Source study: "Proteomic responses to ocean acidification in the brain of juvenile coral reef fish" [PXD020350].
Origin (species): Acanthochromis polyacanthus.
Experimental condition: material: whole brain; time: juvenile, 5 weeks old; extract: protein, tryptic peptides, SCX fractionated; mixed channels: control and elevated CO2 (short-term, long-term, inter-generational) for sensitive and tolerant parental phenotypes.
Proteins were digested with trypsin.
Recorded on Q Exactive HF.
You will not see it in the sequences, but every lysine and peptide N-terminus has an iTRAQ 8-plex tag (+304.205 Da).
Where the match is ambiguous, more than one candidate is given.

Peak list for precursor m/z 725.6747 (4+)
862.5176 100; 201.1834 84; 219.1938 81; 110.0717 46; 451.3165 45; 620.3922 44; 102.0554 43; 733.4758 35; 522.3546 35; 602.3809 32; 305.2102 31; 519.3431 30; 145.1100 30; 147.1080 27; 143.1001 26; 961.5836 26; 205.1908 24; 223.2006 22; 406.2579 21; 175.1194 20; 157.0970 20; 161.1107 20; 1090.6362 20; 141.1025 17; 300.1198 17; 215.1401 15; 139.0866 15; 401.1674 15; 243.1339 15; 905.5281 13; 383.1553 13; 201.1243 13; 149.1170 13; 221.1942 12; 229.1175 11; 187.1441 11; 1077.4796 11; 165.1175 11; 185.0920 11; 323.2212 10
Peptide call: TITLEVEPSDTIENVKAK
Conf.: secure
PTMs: only the fixed ones
Formula: C107[13C]21H219N30[15N]3O41
Calculated mass: 2898.6682 Da
Error: +0.5 ppm
Share of listed intensity explained: 47%
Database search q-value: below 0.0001
Residues whose order the peaks leave open: P8-K16
Peak assignments: 451.3165: y1+ +K, 522.3546: y2+ +A, 905.5281: y11++, 406.2579: b1+ +T, 519.3431: b2+ +I, 620.3922: b3+ +T, 733.4758: b4+ +L, 862.5176: b5+ +E, 961.5836: b6+ +V, 1090.6362: b7+ +E, 602.3809: b3-H2O+, 300.1198: int PSD, 401.1674: int PSDT, 102.0554: immonium E, 305.2102: cleaved tag